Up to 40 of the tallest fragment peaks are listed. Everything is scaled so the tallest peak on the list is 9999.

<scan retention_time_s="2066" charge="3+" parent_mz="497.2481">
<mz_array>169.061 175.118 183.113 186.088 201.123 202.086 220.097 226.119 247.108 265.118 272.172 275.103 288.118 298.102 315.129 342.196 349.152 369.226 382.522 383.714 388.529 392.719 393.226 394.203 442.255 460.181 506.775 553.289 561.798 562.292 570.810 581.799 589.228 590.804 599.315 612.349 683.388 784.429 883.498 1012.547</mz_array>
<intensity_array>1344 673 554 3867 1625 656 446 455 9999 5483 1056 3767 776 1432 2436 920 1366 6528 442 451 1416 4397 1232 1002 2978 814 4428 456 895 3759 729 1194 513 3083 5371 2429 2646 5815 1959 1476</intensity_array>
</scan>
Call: EYGQEVTADKPPR
ID confidence: 99%
Also possible: nothing close
Mods: none; Calculated mass: 1488.7209 Da; Precursor error: +1.1 ppm; Matched intensity: 78%; Protein match: Uncharacterized protein (RvY_07952-1, A0A1D1V478); Neutral mass: 1488.722 Da; Order taken from the database: E1-Y2, D9-K10
Matched peaks: y1 at 175.12; internal VT-H2O at 183.11; internal GQ at 186.09; internal VT at 201.12; a2 at 265.12; y2 at 272.17; b2-H2O at 275.10; internal TAD at 288.12; internal GQE at 315.13; y6 2+ at 342.20; internal YGQ at 349.15; y3 at 369.23; y7-H2O 2+ at 383.71; y7 2+ at 392.72; y8 2+ at 442.26; b4-H2O at 460.18; y9 2+ at 506.78; y10-H2O 2+ at 561.80; y10-NH3 2+ at 562.29; y10 2+ at 570.81; b5-H2O at 589.23; y11-NH3 2+ at 590.80; y11 2+ at 599.32; y5 at 612.35; y6 at 683.39; y7 at 784.43; y8 at 883.50; y9 at 1012.55

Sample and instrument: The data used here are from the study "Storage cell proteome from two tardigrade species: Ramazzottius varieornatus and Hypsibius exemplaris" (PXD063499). The study's record names Ramazzottius varieornatus and Hypsibius exemplaris. Storage cells from 100 starved adults per replicate isolated in HBSS, filtered (35 µm), processed with iST kit (lysis, trypsin digestion); nanoLC C18 120 min gradient, Orbitrap Exploris 480 with FAIMS (CV -45/-60), DDA HCD. Recorded for this sample: material: storage cells; treatment: starved 48 h. The proteins had been digested by trypsin. Acquisition: HCD on Orbitrap Exploris 480.